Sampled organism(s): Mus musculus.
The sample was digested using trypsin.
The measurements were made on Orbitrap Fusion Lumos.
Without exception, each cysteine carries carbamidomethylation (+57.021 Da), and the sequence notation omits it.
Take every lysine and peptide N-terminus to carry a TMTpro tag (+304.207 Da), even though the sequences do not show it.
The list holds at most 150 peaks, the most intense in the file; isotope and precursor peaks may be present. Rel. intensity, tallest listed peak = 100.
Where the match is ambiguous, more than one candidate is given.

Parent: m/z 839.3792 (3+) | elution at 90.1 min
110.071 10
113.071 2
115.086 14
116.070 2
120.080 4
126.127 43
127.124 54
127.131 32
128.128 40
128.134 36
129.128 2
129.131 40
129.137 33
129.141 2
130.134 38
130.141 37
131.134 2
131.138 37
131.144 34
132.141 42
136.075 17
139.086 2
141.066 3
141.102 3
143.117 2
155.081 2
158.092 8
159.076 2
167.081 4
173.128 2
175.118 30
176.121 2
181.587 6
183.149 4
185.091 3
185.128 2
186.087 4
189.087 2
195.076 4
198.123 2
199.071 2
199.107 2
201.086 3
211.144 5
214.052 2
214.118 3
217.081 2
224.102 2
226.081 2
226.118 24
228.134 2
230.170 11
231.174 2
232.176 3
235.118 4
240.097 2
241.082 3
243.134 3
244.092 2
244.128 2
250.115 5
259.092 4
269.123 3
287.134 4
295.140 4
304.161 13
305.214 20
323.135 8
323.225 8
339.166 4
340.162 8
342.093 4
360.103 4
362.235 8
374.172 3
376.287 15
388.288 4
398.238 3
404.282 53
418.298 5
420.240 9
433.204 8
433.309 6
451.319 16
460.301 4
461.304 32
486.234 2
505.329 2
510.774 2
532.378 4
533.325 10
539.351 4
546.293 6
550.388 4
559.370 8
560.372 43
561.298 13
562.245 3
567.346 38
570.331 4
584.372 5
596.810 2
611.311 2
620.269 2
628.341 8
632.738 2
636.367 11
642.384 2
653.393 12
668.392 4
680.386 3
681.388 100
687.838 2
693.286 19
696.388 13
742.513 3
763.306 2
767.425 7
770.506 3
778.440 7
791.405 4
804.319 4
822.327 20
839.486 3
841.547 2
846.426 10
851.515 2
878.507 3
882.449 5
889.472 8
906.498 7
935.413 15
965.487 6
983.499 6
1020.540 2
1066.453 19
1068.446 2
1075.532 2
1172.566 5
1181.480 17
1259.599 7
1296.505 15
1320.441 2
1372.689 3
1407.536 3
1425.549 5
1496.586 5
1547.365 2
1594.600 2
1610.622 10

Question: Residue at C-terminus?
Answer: The residue is arginine (R).

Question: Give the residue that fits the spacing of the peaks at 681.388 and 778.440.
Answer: Here the gap is 97.052, a match for proline (P) with its residue mass of 97.053.

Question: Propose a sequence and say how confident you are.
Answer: VYNPQNAEDDMIEMEEER (high)

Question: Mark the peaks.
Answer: 175.118 y_1, 304.161 y_2, 433.204 y_3, 562.245 y_4, 693.286 y_5, 822.327 y_6, 935.413 y_7, 1066.453 y_8, 1181.480 y_9, 1296.505 y_10, 1425.549 y_11, 1496.586 y_12, 1610.622 y_13, 404.282 b_1, 567.346 b_2, 681.388 b_3, 778.440 b_4, 906.498 b_5, 1020.540 b_6, 158.092 y_1-NH3, 287.134 y_2-NH3, 804.319 y_6-H2O, 1407.536 y_11-H2O, 889.472 b_5-NH3, 376.287 a_1, 539.351 a_2, 653.393 a_3, 878.507 a_5, 186.087 internal NA, 198.123 internal PQ-CO, 201.086 internal AE, 226.118 internal PQ, 241.082 internal EE-H2O, 243.134 internal IE, 259.092 internal EE, 340.162 internal NPQ, 342.093 internal EDD-H2O, 360.103 internal EDD, 374.172 internal MIE, 136.075 immonium Y, 305.214 cleaved tag, 126.127 reporter ion, 127.124 reporter ion, 127.131 reporter ion, 128.128 reporter ion, 128.134 reporter ion, 129.128 reporter ion, 129.131 reporter ion, 129.137 reporter ion, 129.141 reporter ion, 130.134 reporter ion, 130.141 reporter ion, 131.134 reporter ion, 131.138 reporter ion, 131.144 reporter ion, 132.141 reporter ion, 176.121 y_1 iso1

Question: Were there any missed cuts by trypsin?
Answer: Zero missed sites.

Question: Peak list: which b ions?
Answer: b1, b2, b3, b4, b5 and b6.